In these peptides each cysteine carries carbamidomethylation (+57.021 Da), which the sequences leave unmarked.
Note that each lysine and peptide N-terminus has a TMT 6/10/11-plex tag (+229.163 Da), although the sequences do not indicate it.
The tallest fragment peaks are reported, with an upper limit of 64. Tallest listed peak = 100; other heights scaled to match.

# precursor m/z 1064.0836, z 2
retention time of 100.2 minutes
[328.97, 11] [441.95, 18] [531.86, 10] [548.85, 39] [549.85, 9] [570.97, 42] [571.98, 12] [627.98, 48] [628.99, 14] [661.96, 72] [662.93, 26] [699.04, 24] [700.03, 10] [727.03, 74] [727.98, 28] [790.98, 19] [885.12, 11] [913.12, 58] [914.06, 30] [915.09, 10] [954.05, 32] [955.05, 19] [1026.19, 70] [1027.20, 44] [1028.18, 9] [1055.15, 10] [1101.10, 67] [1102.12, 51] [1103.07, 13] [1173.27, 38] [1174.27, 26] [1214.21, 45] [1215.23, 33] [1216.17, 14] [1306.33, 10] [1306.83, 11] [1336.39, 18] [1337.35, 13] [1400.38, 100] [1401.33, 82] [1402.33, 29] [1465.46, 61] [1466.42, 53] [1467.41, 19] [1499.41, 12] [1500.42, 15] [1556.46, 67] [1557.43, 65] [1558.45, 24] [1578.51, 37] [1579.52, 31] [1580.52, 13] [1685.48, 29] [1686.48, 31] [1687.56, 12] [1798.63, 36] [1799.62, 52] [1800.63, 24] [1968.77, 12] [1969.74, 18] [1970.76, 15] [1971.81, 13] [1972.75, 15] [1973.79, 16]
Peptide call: VLEGVWIFYELPNYR (99%)
Mods: only the fixed ones; Elemental formula: C101[13C]4H152N21[15N]O25; Calculated mass: 2126.1404 Da; Mass error: +5.8 ppm; Explained intensity: 82%; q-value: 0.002; Protein: Gamma-crystallin S (CRYGS, P22914); Organism: Homo sapiens; Neutral mass: 2126.153 Da
Labelled peaks:
mz,ion
328.97,b1
441.95,b2
531.86,y4-NH3
548.85,y4
549.85,y4 M+1
570.97,b3
571.98,b3 M+1
627.98,b4
628.99,b4 M+1
661.96,y5
662.93,y5 M+1
699.04,a5
727.03,b5
727.98,b5 M+1
790.98,y6
885.12,a6
913.12,b6
914.06,b6 M+1
954.05,y7
955.05,y7 M+1
1026.19,b7
1027.20,b7 M+1
1101.10,y8
1102.12,y8 M+1
1173.27,b8
1174.27,b8 M+1
1214.21,y9
1215.23,y9 M+1
1336.39,b9
1337.35,b9 M+1
1400.38,y10
1401.33,y10 M+1
1465.46,b10
1466.42,b10 M+1
1499.41,y11
1556.46,y12
1557.43,y12 M+1
1578.51,b11
1579.52,b11 M+1
1685.48,y13
1686.48,y13 M+1
1798.63,y14

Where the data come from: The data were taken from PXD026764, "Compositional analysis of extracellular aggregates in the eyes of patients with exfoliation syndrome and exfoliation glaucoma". organism=Homo sapiens. Sample details: material: lens capsule; fraction: 35% acetonitrile elution step. Cleaved with trypsin. Fragmentation by CID; spectra measured on Orbitrap Fusion. Low-resolution MS/MS; allow 0.5 m/z on fragment masses.